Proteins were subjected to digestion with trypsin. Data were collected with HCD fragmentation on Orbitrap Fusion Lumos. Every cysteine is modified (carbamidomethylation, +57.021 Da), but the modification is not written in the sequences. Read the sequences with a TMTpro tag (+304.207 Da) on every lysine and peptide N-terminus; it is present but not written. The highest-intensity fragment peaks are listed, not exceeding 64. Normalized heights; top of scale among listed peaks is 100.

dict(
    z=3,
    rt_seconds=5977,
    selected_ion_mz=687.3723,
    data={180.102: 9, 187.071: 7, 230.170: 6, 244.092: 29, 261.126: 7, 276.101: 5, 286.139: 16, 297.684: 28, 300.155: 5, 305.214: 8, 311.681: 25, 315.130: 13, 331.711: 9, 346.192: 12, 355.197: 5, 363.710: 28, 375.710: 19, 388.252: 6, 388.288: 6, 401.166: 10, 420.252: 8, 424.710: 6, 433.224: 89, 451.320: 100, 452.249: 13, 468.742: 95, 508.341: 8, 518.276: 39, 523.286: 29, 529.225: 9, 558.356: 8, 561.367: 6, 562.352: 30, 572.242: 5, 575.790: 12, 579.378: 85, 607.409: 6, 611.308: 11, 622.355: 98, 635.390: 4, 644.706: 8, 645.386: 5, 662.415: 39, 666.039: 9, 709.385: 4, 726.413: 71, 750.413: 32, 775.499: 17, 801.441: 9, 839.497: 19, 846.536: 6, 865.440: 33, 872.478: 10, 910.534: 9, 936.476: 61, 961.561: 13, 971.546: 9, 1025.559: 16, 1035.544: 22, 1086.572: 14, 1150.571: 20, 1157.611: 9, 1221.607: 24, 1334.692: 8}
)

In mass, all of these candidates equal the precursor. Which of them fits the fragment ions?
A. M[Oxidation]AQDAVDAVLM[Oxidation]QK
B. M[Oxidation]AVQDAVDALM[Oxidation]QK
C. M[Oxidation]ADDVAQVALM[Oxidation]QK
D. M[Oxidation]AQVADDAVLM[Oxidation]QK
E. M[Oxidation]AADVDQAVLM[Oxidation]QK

The answer is B, M[Oxidation]AVQDAVDALM[Oxidation]QK. Match counts for b and y ions: 11 for A, 18 for B, 12 for C, 12 for D and 10 for E.

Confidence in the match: confident
Peak identities:
187.071  internal DA
244.092  internal QD
261.126  internal LM[Oxidation]
276.101  internal M[Oxidation]Q
286.139  internal DAV
300.155  internal DAL
305.214  tag ion
315.130  internal QDA
331.711  y(3)-64^2
355.197  y(3)-17^2
363.710  y(3)^2
388.252  y(4)-64^2
401.166  internal DAVD
420.252  y(4)^2
451.320  y(1)
452.249  b(1)
523.286  b(2)
558.356  b(3)-64
561.367  y(2)-18
562.352  y(2)-17
579.378  y(2)
622.355  b(3)
662.415  y(3)-64
666.039  p-64^3
709.385  y(3)-17
726.413  y(3)
750.413  b(4)
775.499  y(4)-64
801.441  b(5)-64
839.497  y(4)
846.536  y(5)-64
865.440  b(5)
872.478  b(6)-64
910.534  y(5)
936.476  b(6)
961.561  y(6)-64
971.546  b(7)-64
1025.559  y(6)
1035.544  b(7)
1086.572  b(8)-64
1150.571  b(8)
1157.611  b(9)-64
1221.607  b(9)
1334.692  b(10)